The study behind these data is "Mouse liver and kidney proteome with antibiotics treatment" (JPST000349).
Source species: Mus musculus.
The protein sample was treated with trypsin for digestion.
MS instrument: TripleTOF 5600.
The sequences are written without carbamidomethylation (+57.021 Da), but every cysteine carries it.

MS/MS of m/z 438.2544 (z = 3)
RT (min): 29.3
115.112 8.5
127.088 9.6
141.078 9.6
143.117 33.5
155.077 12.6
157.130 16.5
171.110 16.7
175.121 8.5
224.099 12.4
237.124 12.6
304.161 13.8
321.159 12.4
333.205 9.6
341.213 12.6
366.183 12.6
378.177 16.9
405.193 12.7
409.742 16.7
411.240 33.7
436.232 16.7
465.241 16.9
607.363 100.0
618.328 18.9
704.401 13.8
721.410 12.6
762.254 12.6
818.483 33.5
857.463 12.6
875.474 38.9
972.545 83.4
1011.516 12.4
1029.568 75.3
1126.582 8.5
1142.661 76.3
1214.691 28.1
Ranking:
1. VALGPGPNPVHVR (99%)
Calculated monoisotopic mass: 1311.7412 Da | Error: +0.2 ppm | Cleavages seen: 9 of 12 | From protein: Protein amnionless (Amn, Q99JB7) | Location: 152-164 | Taxon: Mus musculus | Order taken from the database: V1-A2, P9-V10, H11-V12
Fragment annotation:
  175.12 y1
  411.24 y3
  607.36 y5
  721.41 y6
  409.74 y7 2+
  875.47 y8
  972.55 y9
  1029.57 y10
  1142.66 y11
  171.11 b2
  341.21 b4
  143.12 a2